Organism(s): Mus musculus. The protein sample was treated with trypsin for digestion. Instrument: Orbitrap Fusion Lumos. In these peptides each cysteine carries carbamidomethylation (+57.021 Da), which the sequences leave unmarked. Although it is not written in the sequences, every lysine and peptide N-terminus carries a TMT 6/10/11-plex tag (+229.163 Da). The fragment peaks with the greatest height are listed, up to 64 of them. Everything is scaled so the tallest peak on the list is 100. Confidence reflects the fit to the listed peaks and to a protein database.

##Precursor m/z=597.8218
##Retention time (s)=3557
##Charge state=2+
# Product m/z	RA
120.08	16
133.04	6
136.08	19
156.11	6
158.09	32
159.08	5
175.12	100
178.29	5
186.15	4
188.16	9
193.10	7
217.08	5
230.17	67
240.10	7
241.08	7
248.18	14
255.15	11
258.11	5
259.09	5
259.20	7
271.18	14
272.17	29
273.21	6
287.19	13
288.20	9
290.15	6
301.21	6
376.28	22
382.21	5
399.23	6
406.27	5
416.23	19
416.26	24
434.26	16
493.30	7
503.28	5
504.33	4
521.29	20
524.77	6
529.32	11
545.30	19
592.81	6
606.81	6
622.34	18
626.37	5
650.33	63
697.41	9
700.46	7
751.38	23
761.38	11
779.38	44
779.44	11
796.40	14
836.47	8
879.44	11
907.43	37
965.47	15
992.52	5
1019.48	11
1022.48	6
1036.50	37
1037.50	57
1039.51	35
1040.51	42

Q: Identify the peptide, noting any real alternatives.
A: GFSEEQLR (confidence 0.99)

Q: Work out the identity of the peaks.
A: Imm-F = 120.08, y1-NH3 = 158.09, y1 = 175.12, internal-SE = 217.08, tag ion = 230.17, internal-EQ-H2O = 240.10, internal-EE-H2O = 241.08, internal-EQ = 258.11, internal-EE = 259.09, a1 = 259.20, y2-NH3 = 271.18, b1 = 287.19, y2 = 288.20, y3-NH3 = 399.23, a2 = 406.27, y3 = 416.26, b2 = 434.26, a3 = 493.30, b3-H2O = 503.28, b3 = 521.29, y4 = 545.30, a4 = 622.34, b4 = 650.33, a5 = 751.38, y6 = 761.38, b5 = 779.38, a6 = 879.44, b6 = 907.43